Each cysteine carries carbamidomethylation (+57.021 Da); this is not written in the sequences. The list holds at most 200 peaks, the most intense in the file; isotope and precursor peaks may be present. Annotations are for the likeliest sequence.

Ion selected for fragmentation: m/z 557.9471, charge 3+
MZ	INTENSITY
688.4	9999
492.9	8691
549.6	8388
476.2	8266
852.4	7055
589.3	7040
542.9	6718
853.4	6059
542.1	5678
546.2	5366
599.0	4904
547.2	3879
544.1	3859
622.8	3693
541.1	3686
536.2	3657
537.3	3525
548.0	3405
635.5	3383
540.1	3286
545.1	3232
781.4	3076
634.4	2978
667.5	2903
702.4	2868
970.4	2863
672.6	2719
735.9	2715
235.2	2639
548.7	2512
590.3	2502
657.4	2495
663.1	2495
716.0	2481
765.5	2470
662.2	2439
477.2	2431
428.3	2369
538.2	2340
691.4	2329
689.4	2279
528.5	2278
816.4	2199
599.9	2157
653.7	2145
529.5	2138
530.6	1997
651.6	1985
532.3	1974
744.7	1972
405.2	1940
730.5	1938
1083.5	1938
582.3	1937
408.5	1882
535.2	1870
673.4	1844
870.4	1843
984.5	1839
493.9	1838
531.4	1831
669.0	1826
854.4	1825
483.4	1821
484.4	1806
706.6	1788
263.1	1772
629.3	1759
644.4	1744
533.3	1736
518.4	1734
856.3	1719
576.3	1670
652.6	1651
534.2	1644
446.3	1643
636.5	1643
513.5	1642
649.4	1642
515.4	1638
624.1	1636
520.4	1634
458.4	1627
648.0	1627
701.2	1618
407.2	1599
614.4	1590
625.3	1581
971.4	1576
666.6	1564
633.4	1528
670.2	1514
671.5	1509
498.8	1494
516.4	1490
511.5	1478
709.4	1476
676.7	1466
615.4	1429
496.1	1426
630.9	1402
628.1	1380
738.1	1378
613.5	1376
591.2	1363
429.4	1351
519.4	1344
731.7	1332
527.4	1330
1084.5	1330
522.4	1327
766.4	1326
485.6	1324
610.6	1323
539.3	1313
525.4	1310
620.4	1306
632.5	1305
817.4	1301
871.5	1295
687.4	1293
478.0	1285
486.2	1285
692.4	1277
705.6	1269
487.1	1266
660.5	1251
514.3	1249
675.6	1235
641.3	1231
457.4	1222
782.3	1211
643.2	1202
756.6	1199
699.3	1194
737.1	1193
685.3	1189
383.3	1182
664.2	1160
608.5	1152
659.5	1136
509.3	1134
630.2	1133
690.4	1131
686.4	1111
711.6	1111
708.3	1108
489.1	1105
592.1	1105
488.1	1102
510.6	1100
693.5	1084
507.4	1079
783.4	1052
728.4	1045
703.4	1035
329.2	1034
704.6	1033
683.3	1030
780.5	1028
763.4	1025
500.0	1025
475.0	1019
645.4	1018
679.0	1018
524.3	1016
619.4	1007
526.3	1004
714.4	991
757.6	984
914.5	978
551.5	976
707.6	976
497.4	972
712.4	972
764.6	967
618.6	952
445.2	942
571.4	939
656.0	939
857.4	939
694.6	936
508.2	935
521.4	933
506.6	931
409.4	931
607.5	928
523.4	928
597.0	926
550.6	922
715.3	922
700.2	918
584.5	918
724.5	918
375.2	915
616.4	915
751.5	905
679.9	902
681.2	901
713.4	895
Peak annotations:
  405.2 y3+ +EEK
  476.2 y4+ +A
  589.3 y5+ +L
  702.4 y6+ +L
  816.4 y7+ +N
  984.5 y9+ +PA
  492.9 y9++
  622.8 y11++ +ME
  329.2 b4+
  688.4 b7+ +VME
  856.3 b9+ +PA
  970.4 b10+ +N
  1083.5 b11+ +L
  542.1 b11++
  599.0 b12++ +L
  477.2 y4+ M+1
  590.3 y5+ M+1
  689.4 b7+ M+1
  703.4 y6+ M+1
  817.4 y7+ M+1
  857.4 b9+ M+1
  971.4 b10+ M+1
  1084.5 b11+ M+1
Likeliest peptide: AAGEVMEPANLLAEEK, probability 0.99
Modified residues: none
Elemental formula: C71H118N18O26S
Precursor mass error: +0.6 ppm
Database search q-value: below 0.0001
From protein: V-type proton ATPase subunit D (Atp6v1d, P57746)
Residues whose order the peaks leave open: A1-E4, M6-E7, P8-A9, E14-K16

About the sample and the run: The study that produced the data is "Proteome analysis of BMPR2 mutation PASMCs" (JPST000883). The material is from Mus musculus. Recorded for this sample: material: pulmonary artery smooth muscle cells; genotype: BMPR2 mutant, PERK conditional knockout; treatment: hypoxia. Proteins were subjected to digestion with trypsin. Which instrument? Orbitrap Fusion ETD. Fragment tolerance: 0.5 m/z.